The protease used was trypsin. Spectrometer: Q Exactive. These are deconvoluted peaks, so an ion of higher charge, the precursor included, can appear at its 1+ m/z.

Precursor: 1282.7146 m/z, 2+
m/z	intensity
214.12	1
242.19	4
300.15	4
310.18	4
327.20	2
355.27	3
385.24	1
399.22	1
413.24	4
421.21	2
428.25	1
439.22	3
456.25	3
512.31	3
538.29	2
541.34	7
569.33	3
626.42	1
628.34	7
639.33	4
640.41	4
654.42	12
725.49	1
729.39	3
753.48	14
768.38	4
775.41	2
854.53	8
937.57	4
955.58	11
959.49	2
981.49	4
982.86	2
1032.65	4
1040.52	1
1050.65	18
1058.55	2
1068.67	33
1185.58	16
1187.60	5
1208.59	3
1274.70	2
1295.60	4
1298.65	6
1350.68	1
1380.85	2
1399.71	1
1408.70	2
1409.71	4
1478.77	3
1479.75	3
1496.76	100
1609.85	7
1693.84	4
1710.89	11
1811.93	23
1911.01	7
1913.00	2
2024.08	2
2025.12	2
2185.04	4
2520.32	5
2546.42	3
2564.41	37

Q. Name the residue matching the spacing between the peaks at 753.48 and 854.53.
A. The gap amounts to 101.05; the matching residue is threonine (T) at residue mass 101.05.

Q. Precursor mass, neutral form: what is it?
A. 2563.415 Da, from (m/z − 1.00728) × 2.

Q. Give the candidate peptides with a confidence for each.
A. LKLGEIVTTIPTIGFNVETVEYK
Posterior probability: 99%

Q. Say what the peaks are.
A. 214.12 [int NV], 242.19 [b2], 300.15 [int LGE], 310.18 [y2], 355.27 [b3], 399.22 [int GEIV], 413.24 [int LGEI], 421.21 [y3-H2O], 428.25 [int KLGE], 439.22 [y3], 538.29 [y4], 541.34 [b5], 626.42 [a6], 639.33 [y5], 654.42 [b6], 725.49 [a7], 753.48 [b7], 768.38 [y6], 854.53 [b8], 937.57 [b9-H2O], 955.58 [b9], 981.49 [y8], 1050.65 [b10-H2O], 1068.67 [b10], 1185.58 [y10], 1298.65 [y11], 1399.71 [y12], 1478.77 [y13-H2O], 1479.75 [y13-NH3], 1496.76 [y13], 1609.85 [y14], 1693.84 [y15-NH3], 1710.89 [y15], 1811.93 [y16], 1911.01 [y17], 2024.08 [y18], 2564.41 [prec]

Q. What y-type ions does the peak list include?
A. y2, y3, y4, y5, y6, y8, y10, y11, y12, y13, y14, y15, y16, y17 and y18.

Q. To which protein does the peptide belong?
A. ADP-ribosylation factor (NEMVEDRAFT_v1g242285, A7S214), residues 37 to 59.